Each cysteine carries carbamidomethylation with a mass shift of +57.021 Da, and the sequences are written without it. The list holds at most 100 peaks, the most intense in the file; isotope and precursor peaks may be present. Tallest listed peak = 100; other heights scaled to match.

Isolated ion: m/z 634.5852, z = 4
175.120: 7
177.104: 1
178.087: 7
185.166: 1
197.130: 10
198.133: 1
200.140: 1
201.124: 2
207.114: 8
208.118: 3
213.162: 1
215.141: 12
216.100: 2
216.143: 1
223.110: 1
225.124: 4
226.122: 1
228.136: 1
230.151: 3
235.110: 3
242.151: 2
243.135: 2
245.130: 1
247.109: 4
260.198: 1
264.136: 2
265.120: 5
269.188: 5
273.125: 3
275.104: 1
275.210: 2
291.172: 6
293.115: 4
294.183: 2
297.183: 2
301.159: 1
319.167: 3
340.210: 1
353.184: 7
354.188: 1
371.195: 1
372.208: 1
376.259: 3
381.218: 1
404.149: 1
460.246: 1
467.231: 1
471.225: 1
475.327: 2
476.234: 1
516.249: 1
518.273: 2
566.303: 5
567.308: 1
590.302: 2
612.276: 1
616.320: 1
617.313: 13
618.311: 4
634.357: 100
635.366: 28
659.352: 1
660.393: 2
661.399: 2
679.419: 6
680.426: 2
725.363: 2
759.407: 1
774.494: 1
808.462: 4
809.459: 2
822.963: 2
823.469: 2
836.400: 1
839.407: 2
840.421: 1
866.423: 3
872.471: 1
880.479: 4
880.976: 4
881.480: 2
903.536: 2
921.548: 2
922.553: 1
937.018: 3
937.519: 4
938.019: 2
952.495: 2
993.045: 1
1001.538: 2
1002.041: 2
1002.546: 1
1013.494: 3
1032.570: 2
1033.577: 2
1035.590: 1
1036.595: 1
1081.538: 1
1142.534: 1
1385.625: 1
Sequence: ELQYEIDDRPQINLEGFVTKK, probability 99%
Modified residues: none
Molecular formula: C113H179N29O37
Precursor error: +3.9 ppm
Intensity explained: 23%
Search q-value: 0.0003
Order not shown by the fragments: E1-L2, D8-I12, G16-F17
Assignments:
- a2, 215.141
- a2 13C, 216.143
- b2-H2O, 225.124
- b2, 243.135
- y2, 275.210
- y6++, 340.210
- b3-H2O, 353.184
- b3-H2O 13C, 354.188
- b3, 371.195
- y3, 376.259
- y4, 475.327
- b4-H2O, 516.249
- y6, 679.419
- y6 13C, 680.426
- y7, 808.462
- y7 13C, 809.459
- y14++, 822.963
- y14++ 13C, 823.469
- y15++, 880.479
- y15++ 13C, 880.976
- y15++ 13C2, 881.480
- y8-H2O, 903.536
- y8, 921.548
- y8 13C, 922.553
- y16++, 937.018
- y16++ 13C, 937.519
- y16++ 13C2, 938.019
- y17++, 1001.538
- y17++ 13C, 1002.041
- y17++ 13C2, 1002.546
- y9, 1035.590
- y9 13C, 1036.595

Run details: Taxonomy: Bombyx mori. Sample details: material: whole animal; time: egg, freshly laid (white); stage: egg. The sample was digested using trypsin. The instrument was Orbitrap Exploris 480, and the fragmentation method was HCD.